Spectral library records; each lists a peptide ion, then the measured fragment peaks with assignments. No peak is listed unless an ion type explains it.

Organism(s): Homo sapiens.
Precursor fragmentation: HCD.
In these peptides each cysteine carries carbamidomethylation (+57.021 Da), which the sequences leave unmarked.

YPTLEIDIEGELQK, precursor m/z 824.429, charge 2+
• mz: 129.103 | abundance: 25.4 | ann: y1-H2O
• mz: 130.087 | abundance: 13.9 | ann: y1-NH3
• mz: 136.076 | abundance: 68.8 | ann: imm Y
• mz: 147.113 | abundance: 17.0 | ann: y1
• mz: 171.113 | abundance: 22.7 | ann: int(PT-CO)
• mz: 181.098 | abundance: 55.7 | ann: int(PT-H2O)
• mz: 187.072 | abundance: 11.1 | ann: int(EG)
• mz: 187.145 | abundance: 38.6 | ann: int(TL-CO)
• mz: 197.129 | abundance: 21.6 | ann: int(TL-H2O)
• mz: 199.108 | abundance: 37.6 | ann: int(PT)
• mz: 201.124 | abundance: 11.3 | ann: int(ID-CO)
• mz: 215.139 | abundance: 34.9 | ann: int(TL)
• mz: 225.124 | abundance: 13.4 | ann: int(LE-H2O)
• mz: 229.119 | abundance: 8.0 | ann: int(ID)
• mz: 233.129 | abundance: 63.1 | ann: a2
• mz: 242.150 | abundance: 25.6 | ann: int(LQ)
• mz: 243.134 | abundance: 30.2 | ann: int(LE)
• mz: 257.161 | abundance: 23.3 | ann: y2-H2O
• mz: 258.145 | abundance: 44.4 | ann: y2-NH3
• mz: 261.124 | abundance: 50.6 | ann: b2
• mz: 275.172 | abundance: 23.1 | ann: y2
• mz: 294.182 | abundance: 43.8 | ann: int(PTL-H2O)
• mz: 298.104 | abundance: 9.4 | ann: int(EGE-H2O)
• mz: 312.192 | abundance: 23.9 | ann: int(PTL)
• mz: 316.116 | abundance: 11.7 | ann: int(EGE)
• mz: 340.151 | abundance: 5.9 | ann: int(EID-H2O)
• mz: 344.158 | abundance: 46.4 | ann: b3-H2O
• mz: 356.219 | abundance: 8.2 | ann: int(LEI)
• mz: 358.161 | abundance: 14.5 | ann: int(EID)
• mz: 362.172 | abundance: 41.3 | ann: b3
• mz: 388.256 | abundance: 54.5 | ann: y3
• mz: 441.236 | abundance: 66.7 | ann: int(PTLE)
• mz: 447.261 | abundance: 19.2 | ann: a4
• mz: 457.245 | abundance: 13.4 | ann: b4-H2O
• mz: 471.246 | abundance: 12.1 | ann: int(LEID)
• mz: 475.258 | abundance: 13.3 | ann: b4
• mz: 517.298 | abundance: 9.4 | ann: y4
• mz: 554.315 | abundance: 16.0 | ann: int(PTLEI)
• mz: 574.321 | abundance: 91.2 | ann: y5
• mz: 586.288 | abundance: 10.2 | ann: b5-H2O
• mz: 604.300 | abundance: 23.7 | ann: b5
• mz: 669.345 | abundance: 23.7 | ann: int(PTLEID)
• mz: 685.356 | abundance: 23.1 | ann: y6-H2O
• mz: 689.386 | abundance: 8.1 | ann: a6
• mz: 703.362 | abundance: 52.1 | ann: y6
• mz: 717.383 | abundance: 9.1 | ann: b6
• mz: 742.894 | abundance: 10.0 | ann: y13++
• mz: 743.400 | abundance: 10.3 | ann: y13++ isotope
• mz: 816.447 | abundance: 64.2 | ann: y7
• mz: 832.410 | abundance: 18.8 | ann: b7
• mz: 914.446 | abundance: 8.6 | ann: y8-NH3
• mz: 931.475 | abundance: 100.0 | ann: y8
• mz: 1044.558 | abundance: 91.5 | ann: y9
• mz: 1155.591 | abundance: 18.3 | ann: y10-H2O
• mz: 1173.602 | abundance: 68.1 | ann: y10
• mz: 1286.687 | abundance: 39.1 | ann: y11
• mz: 1387.735 | abundance: 37.2 | ann: y12
Estimated probability: 0.99

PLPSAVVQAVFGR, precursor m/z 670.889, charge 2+
• mz: 120.081 | abundance: 3.9 | ann: imm F
• mz: 143.118 | abundance: 1.4 | ann: int(AV-CO)
• mz: 157.098 | abundance: 7.7 | ann: int(PS-CO)
• mz: 167.082 | abundance: 6.2 | ann: int(PS-H2O)
• mz: 171.113 | abundance: 1.5 | ann: int(AV)
• mz: 175.119 | abundance: 2.7 | ann: y1
• mz: 183.150 | abundance: 65.2 | ann: a2
• mz: 185.093 | abundance: 12.8 | ann: int(PS)
• mz: 200.103 | abundance: 6.2 | ann: int(QA)
• mz: 211.145 | abundance: 24.6 | ann: b2
• mz: 228.135 | abundance: 2.3 | ann: int(VQ)
• mz: 232.141 | abundance: 3.9 | ann: y2
• mz: 238.119 | abundance: 15.0 | ann: int(PSA-H2O)
• mz: 256.130 | abundance: 26.7 | ann: int(PSA)
• mz: 258.146 | abundance: 2.2 | ann: int(SAV)
• mz: 299.172 | abundance: 18.7 | ann: int(VQA)
• mz: 308.197 | abundance: 1.2 | ann: b3
• mz: 327.203 | abundance: 19.1 | ann: int(VVQ)
• mz: 355.198 | abundance: 30.1 | ann: int(PSAV)
• mz: 362.183 | abundance: 1.5 | ann: y3-NH3
• mz: 367.235 | abundance: 4.9 | ann: a4
• mz: 379.209 | abundance: 9.7 | ann: y3
• mz: 395.230 | abundance: 1.3 | ann: b4
• mz: 398.241 | abundance: 2.0 | ann: int(AVVQ)
• mz: 438.272 | abundance: 1.2 | ann: a5
• mz: 448.258 | abundance: 1.4 | ann: b5-H2O
• mz: 454.267 | abundance: 8.7 | ann: int(PSAVV)
• mz: 466.267 | abundance: 2.5 | ann: b5
• mz: 478.278 | abundance: 8.9 | ann: y4
• mz: 537.341 | abundance: 1.0 | ann: a6
• mz: 549.315 | abundance: 18.9 | ann: y5
• mz: 556.815 | abundance: 1.7 | ann: y11-H2O++
• mz: 557.312 | abundance: 2.4 | ann: y11-NH3++
• mz: 565.338 | abundance: 2.4 | ann: b6
• mz: 565.820 | abundance: 45.5 | ann: y11++
• mz: 582.326 | abundance: 3.7 | ann: int(PSAVVQ)
• mz: 622.362 | abundance: 3.3 | ann: y12++
• mz: 660.350 | abundance: 3.2 | ann: y6-NH3
• mz: 677.374 | abundance: 37.5 | ann: y6
• mz: 776.442 | abundance: 56.5 | ann: y7
• mz: 875.511 | abundance: 28.6 | ann: y8
• mz: 946.548 | abundance: 25.8 | ann: y9
• mz: 1015.566 | abundance: 1.8 | ann: y10-H2O
• mz: 1033.581 | abundance: 33.3 | ann: y10
• mz: 1112.621 | abundance: 2.6 | ann: y11-H2O
• mz: 1130.633 | abundance: 100.0 | ann: y11
• mz: 1243.717 | abundance: 2.3 | ann: y12
Estimated probability: 0.99